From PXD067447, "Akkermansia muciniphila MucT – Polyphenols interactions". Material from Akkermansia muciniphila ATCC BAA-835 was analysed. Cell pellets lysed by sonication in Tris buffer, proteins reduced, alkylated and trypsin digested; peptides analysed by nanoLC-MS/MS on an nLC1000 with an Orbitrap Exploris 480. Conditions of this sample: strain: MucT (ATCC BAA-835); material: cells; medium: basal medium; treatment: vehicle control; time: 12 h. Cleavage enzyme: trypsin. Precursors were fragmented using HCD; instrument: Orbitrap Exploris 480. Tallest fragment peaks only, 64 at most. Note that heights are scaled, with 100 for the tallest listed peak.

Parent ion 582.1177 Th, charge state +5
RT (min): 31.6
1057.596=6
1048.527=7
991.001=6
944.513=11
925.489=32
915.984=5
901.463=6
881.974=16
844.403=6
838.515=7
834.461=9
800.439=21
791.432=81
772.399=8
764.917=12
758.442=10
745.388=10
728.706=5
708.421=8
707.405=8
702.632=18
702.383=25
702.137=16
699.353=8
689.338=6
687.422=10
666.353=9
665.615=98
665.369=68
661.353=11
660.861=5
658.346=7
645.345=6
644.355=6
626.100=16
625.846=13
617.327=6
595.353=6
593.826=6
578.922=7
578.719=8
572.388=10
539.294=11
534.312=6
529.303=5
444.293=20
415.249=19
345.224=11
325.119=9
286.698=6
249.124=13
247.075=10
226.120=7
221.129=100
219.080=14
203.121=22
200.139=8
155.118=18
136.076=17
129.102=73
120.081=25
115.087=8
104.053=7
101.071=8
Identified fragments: 345.22 = y3+ +LGR, 444.29 = y4+ +V, 572.39 = y5+ +K, 286.70 = y5++, 687.42 = y6+ +D, 758.44 = y7+ +A, 415.25 = y8++ +A, 944.51 = y9+ +D, 1057.60 = y10+ +I, 529.30 = y10++, 791.43 = y20+++, 249.12 = b2+ +TF, 925.49 = b15++, 617.33 = b15+++, 221.13 = a2+, 578.72 = precursor-NH3^5, 101.07 = immonium Q, 120.08 = immonium F, 136.08 = immonium Y, 578.92 = precursor-NH3^5 iso1
Interpretation: TFSAKPQEVERKWYVIDAADKVLGR [0.90]
Modified residues: none; Elemental formula: C132H208N36O38; Precursor error: +2.4 ppm; From protein: Large ribosomal subunit protein uL13 (rplM, B2URH4); Species: Akkermansia muciniphila; Observed mass: 2905.552 Da; Order taken from the database: T1-F2, S3-K5, P6-V15, L23-R25